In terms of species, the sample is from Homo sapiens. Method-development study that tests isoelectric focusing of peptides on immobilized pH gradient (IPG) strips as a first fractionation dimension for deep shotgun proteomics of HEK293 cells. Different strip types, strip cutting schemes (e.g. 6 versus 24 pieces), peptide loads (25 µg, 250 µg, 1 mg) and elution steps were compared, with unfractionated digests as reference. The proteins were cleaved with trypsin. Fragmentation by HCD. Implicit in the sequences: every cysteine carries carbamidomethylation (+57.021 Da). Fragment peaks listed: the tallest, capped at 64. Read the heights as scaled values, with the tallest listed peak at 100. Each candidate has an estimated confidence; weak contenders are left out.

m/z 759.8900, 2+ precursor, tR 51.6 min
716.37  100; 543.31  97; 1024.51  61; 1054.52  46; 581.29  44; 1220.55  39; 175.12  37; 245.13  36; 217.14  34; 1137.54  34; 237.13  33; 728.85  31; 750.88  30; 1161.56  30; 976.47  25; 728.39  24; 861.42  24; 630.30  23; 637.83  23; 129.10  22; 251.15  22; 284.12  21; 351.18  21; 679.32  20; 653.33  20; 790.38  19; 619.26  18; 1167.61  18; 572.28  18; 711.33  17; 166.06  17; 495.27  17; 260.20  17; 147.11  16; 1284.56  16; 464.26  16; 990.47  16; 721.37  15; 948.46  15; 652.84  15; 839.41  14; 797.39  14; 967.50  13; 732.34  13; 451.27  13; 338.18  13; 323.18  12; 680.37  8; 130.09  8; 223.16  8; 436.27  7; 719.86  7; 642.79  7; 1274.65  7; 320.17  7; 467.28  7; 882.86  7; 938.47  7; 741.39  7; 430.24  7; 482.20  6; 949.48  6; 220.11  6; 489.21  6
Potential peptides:
  MLLHSEQHPGQ[+0.9840]LK: secure
PTMs: deamidation on Q11; Monoisotopic mass: 1517.7660 Da; Error: -0.4 ppm; Share of listed intensity explained: 44%; From protein: Pyrroline-5-carboxylate reductase 1, mitochondrial (PYCR1, P32322); Residues: 216-228; Observed mass: 1517.765 Da; Order not fixed by the main ion series: M1-L2, S5-Q7, P9-Q11
Assignments: 129.10 = y1-18; 130.09 = y1-17; 147.11 = y1; 217.14 = a2; 245.13 = b2; 260.20 = y2; 284.12 = internal PGQ[+0.9840]; 320.17 = internal LHS-18; 338.18 = internal LHS; 451.27 = internal LLHS; 467.28 = a4; 482.20 = internal HSEQ; 495.27 = b4; 543.31 = y5; 572.28 = y10-18^2; 581.29 = y10^2; 630.30 = b11^2; 637.83 = y11^2; 680.37 = y6; 750.88 = parent-18^2; 839.41 = b7; 976.47 = b8; 1024.51 = y9; 1161.56 = y10; 1274.65 = y11